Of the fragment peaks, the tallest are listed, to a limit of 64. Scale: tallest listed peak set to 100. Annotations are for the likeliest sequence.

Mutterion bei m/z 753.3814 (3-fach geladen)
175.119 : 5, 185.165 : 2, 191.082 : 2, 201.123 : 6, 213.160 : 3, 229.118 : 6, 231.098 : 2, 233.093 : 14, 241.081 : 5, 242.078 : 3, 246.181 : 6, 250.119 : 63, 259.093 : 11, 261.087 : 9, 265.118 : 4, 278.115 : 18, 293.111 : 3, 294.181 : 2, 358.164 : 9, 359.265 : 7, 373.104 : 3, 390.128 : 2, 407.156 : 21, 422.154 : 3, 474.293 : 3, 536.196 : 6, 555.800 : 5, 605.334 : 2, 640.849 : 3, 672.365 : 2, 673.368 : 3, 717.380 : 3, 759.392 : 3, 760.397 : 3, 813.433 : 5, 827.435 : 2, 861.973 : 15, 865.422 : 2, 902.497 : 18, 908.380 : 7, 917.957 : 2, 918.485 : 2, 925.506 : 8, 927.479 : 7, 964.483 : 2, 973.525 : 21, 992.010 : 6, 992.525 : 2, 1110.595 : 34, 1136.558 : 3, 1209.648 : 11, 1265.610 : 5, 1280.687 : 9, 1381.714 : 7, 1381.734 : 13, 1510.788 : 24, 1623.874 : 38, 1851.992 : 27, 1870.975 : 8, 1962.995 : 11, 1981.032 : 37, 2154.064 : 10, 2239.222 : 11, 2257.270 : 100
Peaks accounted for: 246.18 (y2 +VK) | 359.27 (y3 +L) | 474.29 (y4 +D) | 717.38 (y6 +NE) | 902.50 (y8 +GK) | 973.53 (y9 +A) | 1110.60 (y10 +H) | 555.80 (y10++) | 1209.65 (y11 +V) | 605.33 (y11++) | 1280.69 (y12 +A) | 640.85 (y12++) | 1381.73 (y13 +T) | 1510.79 (y14 +E) | 1623.87 (y15 +I) | 861.97 (y16++ +V) | 1851.99 (y17 +E) | 1981.03 (y18 +E) | 278.12 (b2 +NY) | 407.16 (b3 +E) | 536.20 (b4 +E) | 1963.00 (y18-H2O) | 261.09 (b2-NH3) | 390.13 (b3-NH3) | 250.12 (a2) | 185.17 (int(VI-CO)) | 201.12 (int(EV-CO)) | 213.16 (int(VI)) | 229.12 (int(EV)) | 231.10 (int(ET)) | 241.08 (int(EE-H2O)) | 259.09 (int(EE)) | 358.16 (int(EEV)) | 422.15 (int(YEE))
ID: NYEEVIETAVHAGKNEDLVK
Confidence in the match: 0.99
Calculated mass: 2257.1226 Da; Cleavages seen: 15 of 19; Neutral mass: 2257.122 Da

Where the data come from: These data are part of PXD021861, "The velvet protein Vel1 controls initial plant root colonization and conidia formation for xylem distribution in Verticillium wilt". Material from Verticillium dahliae JR2 was analysed. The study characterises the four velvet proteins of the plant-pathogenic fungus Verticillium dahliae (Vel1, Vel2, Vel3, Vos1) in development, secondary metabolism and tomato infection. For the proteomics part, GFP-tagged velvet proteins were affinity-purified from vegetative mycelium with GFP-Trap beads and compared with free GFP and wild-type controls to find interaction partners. Recorded for this sample: strain: JR2; material: mycelium; medium: potato dextrose medium; time: 72 h growth; extract: GFP-Trap affinity pull-down. Enzyme used for proteolysis: trypsin. Spectra from Q Exactive HF. Note that fragments of known charge are reported as if singly charged.